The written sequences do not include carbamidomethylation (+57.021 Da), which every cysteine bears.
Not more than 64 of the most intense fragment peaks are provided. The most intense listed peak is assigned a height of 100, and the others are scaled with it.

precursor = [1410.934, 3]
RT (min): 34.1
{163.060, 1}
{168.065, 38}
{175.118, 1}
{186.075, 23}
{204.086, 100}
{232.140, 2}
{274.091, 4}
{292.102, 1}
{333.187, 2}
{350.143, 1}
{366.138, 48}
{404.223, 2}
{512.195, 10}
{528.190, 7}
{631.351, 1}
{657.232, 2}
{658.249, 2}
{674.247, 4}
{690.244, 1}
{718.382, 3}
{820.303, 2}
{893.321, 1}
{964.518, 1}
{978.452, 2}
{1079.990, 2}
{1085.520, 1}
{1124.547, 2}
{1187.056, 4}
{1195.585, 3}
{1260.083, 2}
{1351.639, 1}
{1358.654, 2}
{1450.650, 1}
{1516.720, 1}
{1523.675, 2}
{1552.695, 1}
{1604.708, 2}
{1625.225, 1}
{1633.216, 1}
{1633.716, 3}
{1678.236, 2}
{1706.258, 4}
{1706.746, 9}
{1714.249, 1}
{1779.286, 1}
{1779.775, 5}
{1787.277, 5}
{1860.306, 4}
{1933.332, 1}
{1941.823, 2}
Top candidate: ITPNNN[+2059.7349]GTYACFVSNLATGR at M+1 (confidence 0.90)
Monoisotopic mass: 4228.7622 Da
Share of listed intensity explained: 81%
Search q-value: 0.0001
Measured neutral mass: 4229.780 Da (M+1 peak)
Explained peaks: 168.065 is HexNAc-2H2O | 175.118 is y(1) | 186.075 is HexNAc-H2O | 204.086 is HexNAc | 232.140 is y(2) | 274.091 is NeuAc-H2O | 292.102 is NeuAc | 333.187 is y(3) | 366.138 is HexHexNAc | 404.223 is y(4) | 512.195 is HexHexNAcFuc | 528.190 is Hex2HexNAc | 631.351 is y(6) | 657.232 is HexHexNAcNeuAc | 718.382 is y(7) | 964.518 is y(9) | 978.452 is y(18)^2 | 1085.520 is Y0^2 | 1124.547 is y(10) | 1187.056 is Y1^2 | 1195.585 is y(11) | 1260.083 is Y1+Fuc^2 | 1358.654 is y(12) | 1450.650 is Y4^2 | 1516.720 is y(14)

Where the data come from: The sample was digested using trypsin. Fragmentation | HCD.